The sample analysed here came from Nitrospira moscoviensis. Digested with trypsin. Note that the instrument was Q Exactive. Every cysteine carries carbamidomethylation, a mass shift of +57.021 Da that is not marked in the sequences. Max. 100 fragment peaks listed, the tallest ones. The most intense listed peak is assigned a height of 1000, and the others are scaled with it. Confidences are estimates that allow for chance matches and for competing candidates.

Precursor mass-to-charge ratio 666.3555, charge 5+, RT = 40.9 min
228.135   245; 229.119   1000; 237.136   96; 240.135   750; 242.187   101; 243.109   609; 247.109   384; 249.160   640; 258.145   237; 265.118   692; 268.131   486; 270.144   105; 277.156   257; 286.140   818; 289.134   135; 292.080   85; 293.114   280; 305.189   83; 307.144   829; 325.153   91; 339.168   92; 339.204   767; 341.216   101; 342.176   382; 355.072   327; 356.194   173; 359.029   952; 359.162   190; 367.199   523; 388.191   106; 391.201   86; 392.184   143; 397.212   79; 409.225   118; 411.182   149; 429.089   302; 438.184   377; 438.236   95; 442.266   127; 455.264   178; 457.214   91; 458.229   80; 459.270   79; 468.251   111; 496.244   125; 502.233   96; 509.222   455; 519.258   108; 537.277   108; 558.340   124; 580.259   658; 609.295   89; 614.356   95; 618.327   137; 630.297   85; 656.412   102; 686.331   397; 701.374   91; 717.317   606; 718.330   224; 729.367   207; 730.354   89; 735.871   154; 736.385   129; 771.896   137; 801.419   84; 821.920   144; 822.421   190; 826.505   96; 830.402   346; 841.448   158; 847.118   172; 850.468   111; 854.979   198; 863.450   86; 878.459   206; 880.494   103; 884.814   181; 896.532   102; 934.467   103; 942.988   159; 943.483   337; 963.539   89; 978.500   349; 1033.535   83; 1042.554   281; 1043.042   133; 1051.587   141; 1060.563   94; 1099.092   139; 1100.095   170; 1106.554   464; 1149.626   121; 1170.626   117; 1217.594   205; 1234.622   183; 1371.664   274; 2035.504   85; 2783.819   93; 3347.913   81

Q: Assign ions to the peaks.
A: a3 = 258.15, b3-H2O = 268.13, b3 = 286.14, y2-H2O = 289.13, y2 = 307.14, NQV internal = 342.18, LNQ internal = 356.19, y6 2+ = 359.16, b4-H2O = 367.20, YLN internal = 391.20, VEY internal = 392.18, HAAM internal = 411.18, y3 = 438.18, LKAE internal = 442.27, LNQV internal = 455.26, b5-H2O = 496.24, y4 = 509.22, YLNQ internal = 519.26, y5 = 580.26, y10-NH3 2+ = 609.30, y11 2+ = 686.33, y6 = 717.32, y12 2+ = 735.87, y14 2+ = 821.92, y14 2+ isotope = 822.42, y7 = 830.40, y15 2+ = 878.46, y16-NH3 2+ = 934.47, y16 2+ = 942.99, y8 = 943.48, y17 2+ = 978.50, y18-H2O 2+ = 1033.54, y18 2+ = 1042.55, y19 2+ = 1099.09, y9 = 1106.55, y10-NH3 = 1217.59, y10 = 1234.62, y11 = 1371.66

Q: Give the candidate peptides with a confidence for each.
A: EGVVEYLNQVLKAELTAVHQYLLHAAMCK [99%]

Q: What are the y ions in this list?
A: y2, y3, y4, y5, y6, y7, y8, y9, y10, y11, y12, y14, y15, y16, y17, y18 and y19.